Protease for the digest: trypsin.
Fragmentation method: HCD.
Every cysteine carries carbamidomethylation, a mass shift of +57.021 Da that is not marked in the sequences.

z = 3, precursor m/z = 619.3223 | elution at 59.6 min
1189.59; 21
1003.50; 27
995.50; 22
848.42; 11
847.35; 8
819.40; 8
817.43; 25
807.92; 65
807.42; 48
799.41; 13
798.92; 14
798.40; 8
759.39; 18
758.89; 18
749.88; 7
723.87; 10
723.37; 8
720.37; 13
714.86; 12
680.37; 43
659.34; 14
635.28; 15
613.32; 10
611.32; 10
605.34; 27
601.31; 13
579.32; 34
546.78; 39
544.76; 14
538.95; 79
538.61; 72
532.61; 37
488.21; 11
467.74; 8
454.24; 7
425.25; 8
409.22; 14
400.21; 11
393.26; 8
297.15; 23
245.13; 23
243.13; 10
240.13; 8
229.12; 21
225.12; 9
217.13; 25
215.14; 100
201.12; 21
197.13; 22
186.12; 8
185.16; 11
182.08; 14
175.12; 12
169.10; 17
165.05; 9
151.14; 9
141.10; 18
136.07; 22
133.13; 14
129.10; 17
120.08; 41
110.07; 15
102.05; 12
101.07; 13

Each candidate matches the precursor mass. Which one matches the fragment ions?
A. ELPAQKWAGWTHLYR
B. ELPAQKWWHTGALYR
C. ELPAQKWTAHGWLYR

Answer: B

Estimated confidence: firm
Annotated peaks: imm. Q 101.07, a1 102.05, imm. H 110.07, imm. Y 136.07, y1 175.12, a2 215.14, b2-H2O 225.12, b2 243.13, int(PAQ) 297.15, y7-H2O++ 400.21, y7++ 409.22, int(PAQK) 425.25, y13+++ 538.61, y13+++ isotope 538.95, y5 579.32, int(PAQKW) 611.32, precursor-H2O+++ 613.32, y10++ 659.34, y6 680.37, y11-NH3++ 714.86, y11++ 723.37, y11++ isotope 723.87, y12-H2O++ 749.88, y12++ 758.89, y12++ isotope 759.39, y13-H2O++ 798.40, y13++ 807.42, y13++ isotope 807.92, y7 817.43, y8 1003.50, y9 1189.59